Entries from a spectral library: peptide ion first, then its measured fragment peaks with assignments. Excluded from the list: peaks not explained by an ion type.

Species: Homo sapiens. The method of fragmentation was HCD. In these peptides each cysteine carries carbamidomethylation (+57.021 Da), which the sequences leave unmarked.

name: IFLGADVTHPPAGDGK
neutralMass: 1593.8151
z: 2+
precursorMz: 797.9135
peak_list:
  641.327: 100  # y7
  233.165: 52  # a2
  261.160: 39  # b2
  1221.587: 17  # y13
  1334.672: 12  # y14
  544.274: 11  # y6
  120.081: 10  # immonium F
  623.315: 10  # y7-H2O
  778.385: 9  # y8
  204.135: 9  # y2
  438.199: 8  # int PPAGD
  143.118: 7  # int LG-CO
  879.434: 7  # y9
  1093.531: 6  # y11
  357.178: 6  # int LGAD
  668.343: 5  # y14++ 13C
  667.840: 5  # y14++
  978.504: 5  # y10
  611.298: 5  # y13++
  318.182: 5  # int FLG
  147.113: 4  # y1
  760.375: 4  # y8-H2O
  741.375: 3  # y15++
  129.103: 3  # y1-H2O
  1164.571: 3  # y12
  1203.581: 3  # y13-H2O
  171.113: 3  # int LG
Confidence in the match: firm, 99%

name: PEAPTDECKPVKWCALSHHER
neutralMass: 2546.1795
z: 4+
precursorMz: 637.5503
peak_list:
  227.103: 100  # b2
  760.383: 78  # y12++
  665.312: 59  # y5
  199.108: 57  # a2
  849.432: 52  # y7
  1009.464: 49  # y8
  1195.540: 45  # y9
  175.119: 39  # y1
  441.220: 37  # y3
  778.397: 35  # y6
  662.323: 30  # y10++
  578.275: 27  # y4
  298.138: 27  # b3
  314.134: 23  # int PTD
  443.176: 22  # int PTDE
  598.274: 21  # y9++
  1519.754: 20  # y12
Confidence in the match: firm, 99%

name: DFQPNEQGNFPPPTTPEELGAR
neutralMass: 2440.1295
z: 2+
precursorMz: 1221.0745
peak_list:
  1264.653: 100  # y12
  1167.600: 24  # y11
  771.400: 23  # y7
  1582.785: 15  # y15
  341.145: 13  # int PNE
  469.205: 12  # int QPNE
  1070.549: 11  # y10
  1411.723: 10  # y13
  1247.630: 7  # y12-NH3
  872.448: 7  # y8
  235.108: 6  # a2
  640.268: 6  # int PNEQGN
  212.103: 6  # int PN
  416.262: 5  # y4
  303.178: 5  # y3
  545.304: 5  # y5
  1525.764: 4  # y14
  1246.647: 4  # y12-H2O
  632.830: 4  # y12++
  391.162: 3  # b3
  175.119: 3  # y1
  1710.855: 3  # y16
  584.306: 3  # y11++
  526.226: 3  # int PNEQG
  898.371: 3  # b8-H2O
  1693.825: 2  # y16-NH3
  263.103: 2  # b2
  731.298: 2  # b6
  973.497: 2  # y9
Confidence in the match: firm, 99%

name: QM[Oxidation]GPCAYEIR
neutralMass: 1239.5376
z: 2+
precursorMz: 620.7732
peak_list:
  965.448: 100  # y8
  611.768: 57  # prec-H2O++
  651.343: 35  # y5
  454.717: 27  # y7++
  908.427: 24  # y7
  288.201: 24  # y2
  175.118: 21  # y1
  811.369: 21  # y6
  259.073: 20  # b2-NH3
  417.244: 17  # y3
  315.111: 11  # b3-H2O
  430.173: 11  # b4
  276.099: 11  # b2
  212.102: 11  # b2-CH4SO
  483.224: 10  # y8++
  316.095: 10  # b3-NH3
  101.070: 8  # a1
  258.092: 7  # b2-H2O
  136.076: 5  # immonium Y
Confidence in the match: firm, 99%